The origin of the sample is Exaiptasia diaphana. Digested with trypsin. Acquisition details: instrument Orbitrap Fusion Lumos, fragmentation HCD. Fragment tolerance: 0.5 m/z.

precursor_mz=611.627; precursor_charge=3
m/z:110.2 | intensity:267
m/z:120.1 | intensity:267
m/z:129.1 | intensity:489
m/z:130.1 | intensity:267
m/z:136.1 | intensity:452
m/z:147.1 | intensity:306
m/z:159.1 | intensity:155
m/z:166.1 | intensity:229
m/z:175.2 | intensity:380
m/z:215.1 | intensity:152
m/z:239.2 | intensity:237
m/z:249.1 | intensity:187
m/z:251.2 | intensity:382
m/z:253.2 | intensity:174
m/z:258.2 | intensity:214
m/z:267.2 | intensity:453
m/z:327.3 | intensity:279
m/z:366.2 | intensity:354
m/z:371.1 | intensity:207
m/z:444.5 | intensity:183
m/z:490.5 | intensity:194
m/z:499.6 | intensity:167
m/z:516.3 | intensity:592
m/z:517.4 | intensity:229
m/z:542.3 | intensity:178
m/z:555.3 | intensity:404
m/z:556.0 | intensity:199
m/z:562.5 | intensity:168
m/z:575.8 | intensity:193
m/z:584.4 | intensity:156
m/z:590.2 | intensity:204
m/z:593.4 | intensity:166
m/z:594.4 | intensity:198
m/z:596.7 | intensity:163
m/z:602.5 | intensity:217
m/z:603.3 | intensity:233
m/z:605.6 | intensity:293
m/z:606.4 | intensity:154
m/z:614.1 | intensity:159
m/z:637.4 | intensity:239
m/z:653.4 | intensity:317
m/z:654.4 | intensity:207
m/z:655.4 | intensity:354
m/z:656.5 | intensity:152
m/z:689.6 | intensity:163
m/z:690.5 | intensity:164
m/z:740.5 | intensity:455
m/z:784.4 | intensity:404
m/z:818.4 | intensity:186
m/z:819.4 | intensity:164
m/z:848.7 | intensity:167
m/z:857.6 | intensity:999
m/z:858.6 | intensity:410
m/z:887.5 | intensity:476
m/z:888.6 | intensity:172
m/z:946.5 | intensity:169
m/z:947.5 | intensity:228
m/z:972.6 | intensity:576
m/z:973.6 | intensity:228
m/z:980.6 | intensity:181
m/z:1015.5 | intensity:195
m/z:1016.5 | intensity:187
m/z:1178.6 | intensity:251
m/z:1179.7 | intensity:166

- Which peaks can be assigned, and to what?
  175.2 -> y1; 516.3 -> y5; 653.4 -> y6; 327.3 -> y6^2; 740.5 -> y7; 887.5 -> y8; 444.5 -> y8^2; 1015.5 -> y9; 1178.6 -> y10; 590.2 -> y10^2; 784.4 -> y14^2; 848.7 -> y15^2; 267.2 -> b2; 542.3 -> b5; 655.4 -> b6; 818.4 -> b7; 946.5 -> b8; 249.1 -> b2-H2O; 239.2 -> a2; 637.4 -> b6-H2O or y11-H2O^2; 110.2 -> imm H; 120.1 -> imm F; 136.1 -> imm Y; 517.4 -> y5 13C; 656.5 -> b6 13C; 888.6 -> y8 13C; 1179.7 -> y10 13C

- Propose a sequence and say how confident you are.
  HETSSIYQFSHGVANR - very strong